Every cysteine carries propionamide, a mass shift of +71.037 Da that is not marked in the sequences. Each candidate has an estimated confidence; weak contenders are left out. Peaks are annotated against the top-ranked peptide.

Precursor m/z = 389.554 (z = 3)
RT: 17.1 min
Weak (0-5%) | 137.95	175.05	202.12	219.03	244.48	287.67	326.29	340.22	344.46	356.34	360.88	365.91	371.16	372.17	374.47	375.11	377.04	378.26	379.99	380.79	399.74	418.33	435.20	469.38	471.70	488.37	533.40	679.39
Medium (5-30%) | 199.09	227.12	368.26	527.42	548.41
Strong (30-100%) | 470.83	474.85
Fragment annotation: y6++ at 399.74, y7++ +A at 435.20, y8++ +A at 470.83, y9++ +I at 527.42, b2 +II at 227.12, a2 at 199.09
Proposed sequence: IIAAHQQMVR [almost certain]
Modified residues: none
Theoretical neutral mass: 1165.6390 Da
Share of listed intensity explained: 53%
Backbone bonds with an ion: 4 of 9
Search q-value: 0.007
Observed mass: 1165.640 Da
Residues whose order the peaks leave open: H5-R10

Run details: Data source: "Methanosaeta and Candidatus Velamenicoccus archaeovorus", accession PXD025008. Experimental condition: run type: fraction series; organism: Methanosaeta and Candidatus Velamenicoccus archaeovorus (enrichment culture); material: cells; medium: methanogenic medium with limonene as carbon source; extract: 10 000 S pellet (10kS cells); fraction: gel slice 04. The proteins had been digested by trypsin. MS2 spectra: CID, acquired on LTQ Orbitrap Velos. Fragment tolerance: 0.5 m/z.